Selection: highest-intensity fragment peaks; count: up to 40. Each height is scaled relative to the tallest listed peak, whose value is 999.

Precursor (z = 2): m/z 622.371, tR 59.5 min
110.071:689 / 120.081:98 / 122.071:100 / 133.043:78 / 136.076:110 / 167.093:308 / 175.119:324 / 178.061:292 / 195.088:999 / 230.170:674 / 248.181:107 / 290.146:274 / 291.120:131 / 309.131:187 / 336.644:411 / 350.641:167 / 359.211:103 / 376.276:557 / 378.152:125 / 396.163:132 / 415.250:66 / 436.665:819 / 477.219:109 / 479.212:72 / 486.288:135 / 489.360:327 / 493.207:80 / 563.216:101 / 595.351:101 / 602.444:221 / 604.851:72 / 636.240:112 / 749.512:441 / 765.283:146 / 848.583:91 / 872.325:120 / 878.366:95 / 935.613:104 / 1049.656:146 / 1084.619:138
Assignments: 376.276: y1+ | 489.360: y2+ | 602.444: y3+ | 749.512: y4+ | 848.583: y5+ | 935.613: y6+ | 1049.656: y7+ | 195.088: b2+ | 309.131: b3+ | 396.163: b4+ | 291.120: b3-H2O+ | 378.152: b4-H2O+ | 477.219: b5-H2O+ | 167.093: a2+ | 110.071: Imm-H | 120.081: Imm-F | 230.170: cleaved tag
Best candidate: GHNSVFLLK(+229.16)
Reliability: confident, 99%
Calculated mass: 1242.7287 Da
Bond coverage: 7 of 8
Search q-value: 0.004
Order not shown by the fragments: G1-H2

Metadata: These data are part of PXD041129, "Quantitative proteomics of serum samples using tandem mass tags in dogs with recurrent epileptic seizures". Derived from Canis lupus. Experimental condition: material: serum. Cleavage enzyme: trypsin. Instrument for these spectra: Q Exactive.